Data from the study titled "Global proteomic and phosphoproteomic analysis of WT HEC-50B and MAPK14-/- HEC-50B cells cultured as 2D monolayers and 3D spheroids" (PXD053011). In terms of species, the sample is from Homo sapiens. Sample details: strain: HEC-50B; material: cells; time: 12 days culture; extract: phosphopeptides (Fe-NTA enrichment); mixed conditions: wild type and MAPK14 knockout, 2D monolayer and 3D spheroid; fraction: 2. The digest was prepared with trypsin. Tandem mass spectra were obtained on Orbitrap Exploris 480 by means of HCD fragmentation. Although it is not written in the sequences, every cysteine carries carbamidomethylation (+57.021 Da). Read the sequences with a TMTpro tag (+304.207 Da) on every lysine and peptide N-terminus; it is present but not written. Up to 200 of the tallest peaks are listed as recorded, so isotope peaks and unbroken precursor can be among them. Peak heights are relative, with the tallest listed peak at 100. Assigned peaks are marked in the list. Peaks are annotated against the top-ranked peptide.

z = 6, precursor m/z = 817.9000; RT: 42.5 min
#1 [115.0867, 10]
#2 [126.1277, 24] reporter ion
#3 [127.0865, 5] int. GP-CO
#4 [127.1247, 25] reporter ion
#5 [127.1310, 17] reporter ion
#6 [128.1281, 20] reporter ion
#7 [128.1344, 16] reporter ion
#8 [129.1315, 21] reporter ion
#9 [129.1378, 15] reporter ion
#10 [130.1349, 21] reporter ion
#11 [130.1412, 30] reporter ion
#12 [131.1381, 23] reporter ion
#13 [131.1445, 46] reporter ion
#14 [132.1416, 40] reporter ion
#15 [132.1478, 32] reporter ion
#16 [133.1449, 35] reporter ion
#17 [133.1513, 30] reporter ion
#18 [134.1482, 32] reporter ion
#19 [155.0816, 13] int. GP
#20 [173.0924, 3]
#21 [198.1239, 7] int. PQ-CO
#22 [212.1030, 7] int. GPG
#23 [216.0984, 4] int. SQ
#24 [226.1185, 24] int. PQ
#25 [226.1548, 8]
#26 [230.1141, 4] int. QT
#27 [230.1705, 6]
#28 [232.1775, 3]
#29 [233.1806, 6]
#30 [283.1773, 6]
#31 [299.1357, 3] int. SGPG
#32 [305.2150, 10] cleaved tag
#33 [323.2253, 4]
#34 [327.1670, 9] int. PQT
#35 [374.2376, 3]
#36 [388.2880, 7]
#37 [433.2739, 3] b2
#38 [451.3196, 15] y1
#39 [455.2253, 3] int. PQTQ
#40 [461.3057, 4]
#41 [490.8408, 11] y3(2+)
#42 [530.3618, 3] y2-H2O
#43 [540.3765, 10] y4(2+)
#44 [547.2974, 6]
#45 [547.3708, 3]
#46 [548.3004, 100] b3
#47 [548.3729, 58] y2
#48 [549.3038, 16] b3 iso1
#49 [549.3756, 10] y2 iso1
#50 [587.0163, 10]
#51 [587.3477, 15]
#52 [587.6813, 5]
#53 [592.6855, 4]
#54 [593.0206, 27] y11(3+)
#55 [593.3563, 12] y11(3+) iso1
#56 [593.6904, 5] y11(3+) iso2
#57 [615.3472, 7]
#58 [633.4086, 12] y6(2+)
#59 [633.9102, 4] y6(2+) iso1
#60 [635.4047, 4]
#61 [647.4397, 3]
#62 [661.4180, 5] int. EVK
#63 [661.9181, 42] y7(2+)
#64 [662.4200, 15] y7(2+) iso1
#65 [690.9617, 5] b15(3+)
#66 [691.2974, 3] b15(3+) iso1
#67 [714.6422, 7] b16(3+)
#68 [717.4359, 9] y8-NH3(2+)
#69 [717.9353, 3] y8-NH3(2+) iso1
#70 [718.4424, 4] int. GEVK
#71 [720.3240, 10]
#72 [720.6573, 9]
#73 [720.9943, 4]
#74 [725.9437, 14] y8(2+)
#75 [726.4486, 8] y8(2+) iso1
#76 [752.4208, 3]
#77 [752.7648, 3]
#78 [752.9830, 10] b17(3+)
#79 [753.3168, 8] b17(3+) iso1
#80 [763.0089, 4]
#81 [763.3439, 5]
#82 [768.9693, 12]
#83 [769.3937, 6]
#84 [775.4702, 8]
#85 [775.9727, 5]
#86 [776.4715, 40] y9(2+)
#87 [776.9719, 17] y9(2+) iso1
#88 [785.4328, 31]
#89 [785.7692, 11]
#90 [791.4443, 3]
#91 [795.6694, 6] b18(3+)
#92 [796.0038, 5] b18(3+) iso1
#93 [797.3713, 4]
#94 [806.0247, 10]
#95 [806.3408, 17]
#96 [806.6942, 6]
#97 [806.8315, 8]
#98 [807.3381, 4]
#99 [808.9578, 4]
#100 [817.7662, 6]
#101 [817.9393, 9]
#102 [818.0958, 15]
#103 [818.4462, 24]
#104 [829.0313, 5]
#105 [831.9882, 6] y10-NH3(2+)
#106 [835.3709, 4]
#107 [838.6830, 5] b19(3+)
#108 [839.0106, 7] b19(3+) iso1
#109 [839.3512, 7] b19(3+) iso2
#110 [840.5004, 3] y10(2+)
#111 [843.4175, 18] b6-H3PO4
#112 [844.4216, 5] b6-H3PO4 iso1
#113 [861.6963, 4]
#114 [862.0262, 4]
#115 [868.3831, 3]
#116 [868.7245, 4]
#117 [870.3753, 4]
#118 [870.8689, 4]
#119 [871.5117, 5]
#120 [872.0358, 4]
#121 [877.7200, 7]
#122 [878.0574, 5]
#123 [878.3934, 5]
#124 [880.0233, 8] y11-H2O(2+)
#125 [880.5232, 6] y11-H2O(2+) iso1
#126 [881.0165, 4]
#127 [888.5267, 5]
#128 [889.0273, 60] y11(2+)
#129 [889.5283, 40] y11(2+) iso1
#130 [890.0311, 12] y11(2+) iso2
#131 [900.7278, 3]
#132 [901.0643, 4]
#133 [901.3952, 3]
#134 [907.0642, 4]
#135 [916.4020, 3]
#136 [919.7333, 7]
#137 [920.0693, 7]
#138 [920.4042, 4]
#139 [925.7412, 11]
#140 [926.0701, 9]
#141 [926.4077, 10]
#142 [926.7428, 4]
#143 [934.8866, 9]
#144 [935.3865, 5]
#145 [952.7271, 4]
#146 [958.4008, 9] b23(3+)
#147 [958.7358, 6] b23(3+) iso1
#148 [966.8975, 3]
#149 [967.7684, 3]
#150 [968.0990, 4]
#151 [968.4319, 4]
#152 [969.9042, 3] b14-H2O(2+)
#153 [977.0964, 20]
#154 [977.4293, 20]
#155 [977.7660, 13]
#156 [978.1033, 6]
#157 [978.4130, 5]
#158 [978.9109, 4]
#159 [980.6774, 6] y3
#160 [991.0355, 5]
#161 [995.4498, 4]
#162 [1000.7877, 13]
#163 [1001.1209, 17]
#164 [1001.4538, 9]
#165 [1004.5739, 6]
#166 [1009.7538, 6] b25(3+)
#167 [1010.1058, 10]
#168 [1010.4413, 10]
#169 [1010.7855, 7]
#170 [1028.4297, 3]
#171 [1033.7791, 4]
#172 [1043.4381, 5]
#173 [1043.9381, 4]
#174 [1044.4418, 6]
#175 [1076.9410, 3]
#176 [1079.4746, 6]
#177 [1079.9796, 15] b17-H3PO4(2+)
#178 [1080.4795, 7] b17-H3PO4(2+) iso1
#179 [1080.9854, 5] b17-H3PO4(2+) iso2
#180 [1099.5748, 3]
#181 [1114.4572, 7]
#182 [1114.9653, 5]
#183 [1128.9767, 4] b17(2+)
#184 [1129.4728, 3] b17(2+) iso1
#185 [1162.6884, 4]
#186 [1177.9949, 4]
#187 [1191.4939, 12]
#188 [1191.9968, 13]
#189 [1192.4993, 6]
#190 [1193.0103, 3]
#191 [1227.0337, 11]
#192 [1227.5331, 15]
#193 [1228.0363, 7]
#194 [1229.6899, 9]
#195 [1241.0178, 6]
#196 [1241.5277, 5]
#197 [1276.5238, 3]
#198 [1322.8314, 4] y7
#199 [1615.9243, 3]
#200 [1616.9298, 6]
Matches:
* GADPES(+79.97)PRREEMGCNADQESQSGPGVPQTQGGEVKPK (95%)
Modified residues: phosphorylation on S6
Theoretical neutral mass: 4901.3531 Da
Bond coverage: 19 of 36
From protein: Isoform 3 of Formin-1 (FMN1, Q68DA7-3)
Position in protein: 360-396
Residues the ladder does not order: G1-A2, P4-N15, S20-G23, P24-G25, G32-E33